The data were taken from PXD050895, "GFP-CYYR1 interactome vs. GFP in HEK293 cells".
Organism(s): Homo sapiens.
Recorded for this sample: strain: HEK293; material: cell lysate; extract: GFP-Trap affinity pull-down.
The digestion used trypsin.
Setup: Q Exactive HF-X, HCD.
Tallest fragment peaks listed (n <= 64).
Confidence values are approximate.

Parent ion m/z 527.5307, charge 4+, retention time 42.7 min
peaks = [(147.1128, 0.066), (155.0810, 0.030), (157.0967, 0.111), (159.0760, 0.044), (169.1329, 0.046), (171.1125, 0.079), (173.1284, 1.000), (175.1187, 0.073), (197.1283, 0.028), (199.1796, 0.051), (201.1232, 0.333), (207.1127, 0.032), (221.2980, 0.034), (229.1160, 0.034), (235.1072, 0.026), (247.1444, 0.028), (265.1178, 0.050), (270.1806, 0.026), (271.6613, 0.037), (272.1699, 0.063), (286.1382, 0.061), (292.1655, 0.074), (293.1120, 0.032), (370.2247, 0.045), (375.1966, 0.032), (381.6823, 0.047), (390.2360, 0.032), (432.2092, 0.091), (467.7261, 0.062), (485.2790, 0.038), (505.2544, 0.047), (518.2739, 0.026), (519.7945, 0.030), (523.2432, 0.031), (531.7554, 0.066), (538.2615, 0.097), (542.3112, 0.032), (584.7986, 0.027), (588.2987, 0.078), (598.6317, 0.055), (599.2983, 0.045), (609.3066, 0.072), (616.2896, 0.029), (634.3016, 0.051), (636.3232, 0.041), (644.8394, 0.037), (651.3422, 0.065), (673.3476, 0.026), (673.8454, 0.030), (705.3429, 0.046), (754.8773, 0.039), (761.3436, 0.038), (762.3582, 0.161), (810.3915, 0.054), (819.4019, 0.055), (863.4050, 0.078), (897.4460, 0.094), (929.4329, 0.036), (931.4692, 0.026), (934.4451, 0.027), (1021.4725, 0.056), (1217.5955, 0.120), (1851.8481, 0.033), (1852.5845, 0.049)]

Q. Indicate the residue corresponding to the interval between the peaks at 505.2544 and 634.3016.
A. A difference of 129.0472 is observed; it matches glutamate (E), residue mass 129.0426.

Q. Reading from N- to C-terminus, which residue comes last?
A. Lysine [K].

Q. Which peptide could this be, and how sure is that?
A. SLIGVEYKPVSATGAEDKDK, probability 0.99

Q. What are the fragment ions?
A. 173.1284 (a2), 201.1232 (b2), 762.3582 (y7), 1217.5955 (y12), 157.0967 (internal-GV), 897.4460 (y17++), 432.2092 (y8++), 171.1125 (internal-IG), 863.4050 (y8), 292.1655 (internal-YK), 609.3066 (y12++), 147.1128 (y1), 467.7261 (y9++), 286.1382 (internal-GVE), 1021.4725 (y10), 598.6317 (y17+++), 819.4019 (y15++), 810.3915 (y15-H2O++), 634.3016 (y5), 265.1178 (internal-EY-CO), 505.2544 (y4), 381.6823 (y7++), 169.1329 (internal-PV-CO), 705.3429 (y6), 159.0760 (internal-SA), 636.3232 (y18+++), 754.8773 (y14++), 485.2790 (b9-H2O++), 229.1160 (internal-VE), 293.1120 (internal-EY), 390.2360 (y3), 673.8454 (y13++ M+1), 616.2896 (y5-H2O), 197.1283 (internal-PV), 934.4451 (y9), 673.3476 (y13++), 270.1806 (internal-IGV)